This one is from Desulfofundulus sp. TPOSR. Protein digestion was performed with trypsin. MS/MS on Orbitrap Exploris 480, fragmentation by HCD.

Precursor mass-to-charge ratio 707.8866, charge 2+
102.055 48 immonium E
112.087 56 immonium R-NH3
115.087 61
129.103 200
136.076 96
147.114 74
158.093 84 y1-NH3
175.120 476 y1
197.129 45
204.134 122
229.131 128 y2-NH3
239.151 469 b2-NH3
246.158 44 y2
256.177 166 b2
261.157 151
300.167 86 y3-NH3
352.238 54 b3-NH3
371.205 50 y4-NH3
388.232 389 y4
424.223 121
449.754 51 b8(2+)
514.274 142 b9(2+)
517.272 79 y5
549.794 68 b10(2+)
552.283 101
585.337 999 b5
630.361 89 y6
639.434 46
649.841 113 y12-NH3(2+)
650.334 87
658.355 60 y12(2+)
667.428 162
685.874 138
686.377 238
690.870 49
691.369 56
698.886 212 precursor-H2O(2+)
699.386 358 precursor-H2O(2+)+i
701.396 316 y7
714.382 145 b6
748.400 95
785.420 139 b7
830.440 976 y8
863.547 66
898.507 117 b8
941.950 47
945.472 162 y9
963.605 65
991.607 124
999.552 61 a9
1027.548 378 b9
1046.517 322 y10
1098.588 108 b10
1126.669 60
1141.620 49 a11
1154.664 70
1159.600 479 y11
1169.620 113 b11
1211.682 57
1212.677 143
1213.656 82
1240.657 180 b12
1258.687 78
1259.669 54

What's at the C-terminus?
Arginine, symbol R.

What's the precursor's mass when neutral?
1413.759 Da [(m/z − 1.00728) × 2].

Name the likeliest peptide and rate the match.
VRITDEALEAAAR
Confidence in the match: 99%

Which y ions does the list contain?
y1, y2, y4, y5, y6, y7, y8, y9, y10, y11 and y12.

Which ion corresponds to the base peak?
Ion b5 is the peak at m/z 585.337: the first 5 residues (VRITD), charge 1+.

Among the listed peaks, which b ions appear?
b2, b5, b6, b7, b8, b9, b10, b11 and b12.

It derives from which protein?
AAA domain-containing protein (GFC01_06815, A0A6N7IPN0, Desulfofundulus thermobenzoicus), residues 368 to 380 (other genes whose proteins hold it: 1).